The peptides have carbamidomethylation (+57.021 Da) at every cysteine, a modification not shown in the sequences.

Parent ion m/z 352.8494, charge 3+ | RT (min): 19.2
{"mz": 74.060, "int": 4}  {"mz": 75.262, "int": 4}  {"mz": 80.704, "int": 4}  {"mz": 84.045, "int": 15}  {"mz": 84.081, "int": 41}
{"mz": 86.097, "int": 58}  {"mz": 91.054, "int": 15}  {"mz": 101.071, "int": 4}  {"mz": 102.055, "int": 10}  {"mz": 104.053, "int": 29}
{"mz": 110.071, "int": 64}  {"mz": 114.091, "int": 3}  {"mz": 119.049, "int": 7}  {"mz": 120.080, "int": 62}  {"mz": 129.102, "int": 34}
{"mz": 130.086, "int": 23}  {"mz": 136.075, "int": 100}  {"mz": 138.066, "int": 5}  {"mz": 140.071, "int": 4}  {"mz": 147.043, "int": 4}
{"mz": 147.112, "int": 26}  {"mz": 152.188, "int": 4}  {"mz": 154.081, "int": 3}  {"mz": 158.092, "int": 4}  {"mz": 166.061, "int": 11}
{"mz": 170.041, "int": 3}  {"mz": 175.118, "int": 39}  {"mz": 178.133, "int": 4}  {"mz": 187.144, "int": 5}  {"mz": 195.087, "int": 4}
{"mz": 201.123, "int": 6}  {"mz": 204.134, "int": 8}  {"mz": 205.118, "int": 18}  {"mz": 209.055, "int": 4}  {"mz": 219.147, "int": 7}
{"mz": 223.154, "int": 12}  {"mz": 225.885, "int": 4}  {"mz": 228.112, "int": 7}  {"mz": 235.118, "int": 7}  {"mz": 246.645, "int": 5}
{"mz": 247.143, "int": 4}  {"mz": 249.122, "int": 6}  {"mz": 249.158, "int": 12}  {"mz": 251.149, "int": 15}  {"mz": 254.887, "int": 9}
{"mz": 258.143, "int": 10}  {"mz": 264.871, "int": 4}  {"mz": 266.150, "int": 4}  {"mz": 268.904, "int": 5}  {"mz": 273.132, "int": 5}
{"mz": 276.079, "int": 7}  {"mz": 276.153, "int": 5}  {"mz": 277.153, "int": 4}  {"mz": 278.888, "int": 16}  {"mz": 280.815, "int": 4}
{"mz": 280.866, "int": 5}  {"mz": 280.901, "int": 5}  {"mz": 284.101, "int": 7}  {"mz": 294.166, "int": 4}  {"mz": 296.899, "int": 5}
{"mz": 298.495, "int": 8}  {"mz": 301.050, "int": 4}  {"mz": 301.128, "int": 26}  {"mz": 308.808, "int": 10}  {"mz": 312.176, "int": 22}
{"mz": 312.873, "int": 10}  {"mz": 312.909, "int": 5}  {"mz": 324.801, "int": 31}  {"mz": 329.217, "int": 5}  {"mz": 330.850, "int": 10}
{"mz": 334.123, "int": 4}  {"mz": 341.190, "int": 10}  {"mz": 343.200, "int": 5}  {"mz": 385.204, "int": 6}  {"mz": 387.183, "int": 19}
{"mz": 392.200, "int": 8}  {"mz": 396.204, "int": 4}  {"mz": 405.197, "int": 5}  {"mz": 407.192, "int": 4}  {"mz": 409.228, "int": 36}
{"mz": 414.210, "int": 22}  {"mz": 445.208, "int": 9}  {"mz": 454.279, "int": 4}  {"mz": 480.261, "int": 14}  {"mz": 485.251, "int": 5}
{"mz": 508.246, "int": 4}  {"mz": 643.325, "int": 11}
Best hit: YHLYAPHR (very strong, 99%)
Elemental formula: C50H69N15O11
Monoisotopic mass: 1055.5301 Da
Mass error: -3.5 ppm
Cleavages seen: 7 of 7
Protein's organism: Nitrospira moscoviensis
Observed mass: 1055.526 Da
Assignments:
  136.075 imm(Y)
  110.071 imm(H)
  86.097 imm(L/I)
  175.118 y1+
  409.228 y3+
  301.128 b2+
  312.176 y2+
  414.210 b3+
  205.118 y3++
  480.261 y4+
  643.325 y5+
  392.200 y3-NH3+
  298.495 y7+++
  273.132 a2+
  485.251 int(HLYA)
  396.204 b3-H2O+
  158.092 y1-NH3+
  294.166 y2-H2O+

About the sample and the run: Source species: Nitrospira moscoviensis. Peptides were generated by digestion with trypsin. The instrument was Q Exactive.